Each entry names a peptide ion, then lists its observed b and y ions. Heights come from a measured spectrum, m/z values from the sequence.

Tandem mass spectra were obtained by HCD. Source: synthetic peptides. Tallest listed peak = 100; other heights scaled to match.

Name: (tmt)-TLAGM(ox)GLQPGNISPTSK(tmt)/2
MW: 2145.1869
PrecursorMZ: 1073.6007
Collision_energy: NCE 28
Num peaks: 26
331.218 10 b1
376.276 14 y1
444.302 15 b2
463.308 13 y2
515.339 24 b3
565.324 2 y9(2+)
572.361 7 b4
661.408 55 y4
719.396 13 b5
748.440 43 y5
776.417 4 b6
861.524 13 y6
889.501 18 b7
908.495 2 y16(2+)
975.567 6 y7
1017.560 71 b8
1032.589 13 y8
1129.641 100 y9
1171.634 2 b10
1257.700 12 y10
1285.677 4 b11
1370.784 3 y11
1398.761 8 b12
1485.793 8 b13
1631.862 4 y14
1702.900 2 y15

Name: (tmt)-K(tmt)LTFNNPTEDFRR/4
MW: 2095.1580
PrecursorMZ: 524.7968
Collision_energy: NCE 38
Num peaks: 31
166.114 1 y2(2+)
175.119 45 y1
239.648 100 y3(2+)
294.218 13 b1(2+)
297.161 14 y4(2+)
331.220 1 y2
350.760 9 b2(2+)
361.683 1 y5(2+)
401.284 29 b3(2+)
412.206 1 y6(2+)
460.733 21 y7(2+)
474.818 25 b4(2+)
478.288 8 y3
517.754 4 y8(2+)
531.839 72 b5(2+)
574.776 1 y9(2+)
587.428 4 b1
588.861 78 b6(2+)
593.315 5 y4
641.356 13 b12(3+)
687.911 3 b8(2+)
698.834 5 y11(2+)
700.512 1 b2
722.358 7 y5
752.432 3 b9(2+)
755.376 4 y12(2+)
809.946 12 b10(2+)
823.406 3 y6
920.458 3 y7
1062.671 3 b5
1176.714 3 b6

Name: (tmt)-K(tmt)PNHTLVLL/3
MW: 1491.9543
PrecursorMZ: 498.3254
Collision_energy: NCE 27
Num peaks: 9
132.102 7 y1
245.186 24 y2
344.254 2 y3
399.766 1 b3(2+)
468.295 11 b4(2+)
518.819 21 b5(2+)
575.361 54 b6(2+)
624.895 100 b7(2+)
681.437 19 b8(2+)

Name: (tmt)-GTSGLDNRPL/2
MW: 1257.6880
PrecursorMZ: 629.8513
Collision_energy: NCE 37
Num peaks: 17
229.155 40 y2
287.192 8 b1
385.256 3 y3
388.239 7 b2
475.271 7 b3
499.299 100 y4
515.778 40 b8(2+)
532.293 17 b4
564.304 3 b9(2+)
614.326 4 y5
645.377 18 b5
760.404 71 b6
784.431 2 y7
871.463 3 y8
874.447 8 b7
972.511 2 y9
1030.548 3 b8

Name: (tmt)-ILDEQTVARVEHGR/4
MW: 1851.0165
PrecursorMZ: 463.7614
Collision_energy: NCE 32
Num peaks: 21
175.119 5 y1
185.103 1 y3(2+)
232.140 3 y2
308.510 2 y8(3+)
342.193 2 y9(3+)
343.254 32 b1
369.199 11 y3
377.209 3 y6(2+)
412.728 39 y7(2+)
456.338 31 b2
462.262 51 y8(2+)
498.242 3 y4
512.786 100 y9(2+)
571.365 75 b3
576.815 25 y10(2+)
597.310 3 y5
641.337 6 y11(2+)
698.850 2 y12(2+)
700.408 28 b4
828.466 8 b5
929.514 1 b6

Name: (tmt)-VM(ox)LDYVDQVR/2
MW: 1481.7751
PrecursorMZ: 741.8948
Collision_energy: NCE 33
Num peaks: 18
175.119 35 y1
274.187 4 y2
329.239 46 b1
402.246 100 y3
476.274 8 b2
517.273 5 y4
589.358 3 b3
616.341 3 y5
704.385 30 b4
779.405 62 y6
867.448 12 b5
894.432 9 y7
966.517 8 b6
1007.516 10 y8
1081.544 18 b7
1154.551 7 y9
1209.602 4 b8
1308.671 3 b9